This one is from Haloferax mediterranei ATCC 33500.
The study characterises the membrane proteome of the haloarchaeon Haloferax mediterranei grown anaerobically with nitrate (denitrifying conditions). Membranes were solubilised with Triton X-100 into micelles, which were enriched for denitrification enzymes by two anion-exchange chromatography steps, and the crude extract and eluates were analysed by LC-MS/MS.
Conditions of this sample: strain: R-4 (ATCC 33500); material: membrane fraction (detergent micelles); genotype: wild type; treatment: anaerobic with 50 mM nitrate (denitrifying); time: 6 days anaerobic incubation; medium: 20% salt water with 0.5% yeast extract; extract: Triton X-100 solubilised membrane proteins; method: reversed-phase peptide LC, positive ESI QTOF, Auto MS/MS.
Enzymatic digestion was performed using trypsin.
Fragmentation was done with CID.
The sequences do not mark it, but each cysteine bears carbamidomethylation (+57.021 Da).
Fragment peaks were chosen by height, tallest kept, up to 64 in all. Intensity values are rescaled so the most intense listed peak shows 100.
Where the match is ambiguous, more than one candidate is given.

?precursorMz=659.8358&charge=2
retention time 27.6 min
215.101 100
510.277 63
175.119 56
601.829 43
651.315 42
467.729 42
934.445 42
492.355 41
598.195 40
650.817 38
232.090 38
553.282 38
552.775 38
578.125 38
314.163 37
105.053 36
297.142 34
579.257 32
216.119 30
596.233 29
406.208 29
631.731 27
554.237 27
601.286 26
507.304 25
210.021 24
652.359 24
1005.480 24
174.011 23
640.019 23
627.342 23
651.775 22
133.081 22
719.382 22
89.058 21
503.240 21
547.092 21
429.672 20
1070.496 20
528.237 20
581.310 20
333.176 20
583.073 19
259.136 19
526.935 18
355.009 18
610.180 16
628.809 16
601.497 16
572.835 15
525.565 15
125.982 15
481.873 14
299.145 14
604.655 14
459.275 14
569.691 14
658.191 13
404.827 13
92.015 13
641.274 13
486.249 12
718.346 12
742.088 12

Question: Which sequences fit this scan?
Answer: DVVATDHAPHTR
Est. probability: 90%

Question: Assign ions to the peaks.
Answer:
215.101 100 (b2)
510.277 63 (y4)
175.119 56 (y1)
601.829 43 (?)
651.315 42 (parent-NH3²⁺)
467.729 42 (y8²⁺)
934.445 42 (y8)
492.355 41 (?)
598.195 40 (?)
650.817 38 (parent-H2O²⁺)
232.090 38 (?)
553.282 38 (?)
552.775 38 (y10²⁺)
578.125 38 (?)
314.163 37 (b3)
105.053 36 (?)
297.142 34 (?)
579.257 32 (?)
216.119 30 (?)
596.233 29 (?)
406.208 29 (?)
631.731 27 (?)
554.237 27 (?)
601.286 26 (b6)
507.304 25 (?)
210.021 24 (?)
652.359 24 (?)
1005.480 24 (y9)
174.011 23 (?)
640.019 23 (?)
627.342 23 (?)
651.775 22 (?)
133.081 22 (?)
719.382 22 (?)
89.058 21 (?)
503.240 21 (y9²⁺)
547.092 21 (?)
429.672 20 (?)
1070.496 20 (?)
528.237 20 (?)
581.310 20 (y5)
333.176 20 (?)
583.073 19 (?)
259.136 19 (y2-NH3)
526.935 18 (?)
355.009 18 (?)
610.180 16 (?)
628.809 16 (?)
601.497 16 (?)
572.835 15 (?)
525.565 15 (?)
125.982 15 (?)
481.873 14 (?)
299.145 14 (?)
604.655 14 (?)
459.275 14 (?)
569.691 14 (?)
658.191 13 (?)
404.827 13 (?)
92.015 13 (?)
641.274 13 (?)
486.249 12 (b5)
718.346 12 (?)
742.088 12 (?)

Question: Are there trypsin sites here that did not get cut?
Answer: The peptide contains none.

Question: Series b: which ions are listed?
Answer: b2, b3, b5 and b6.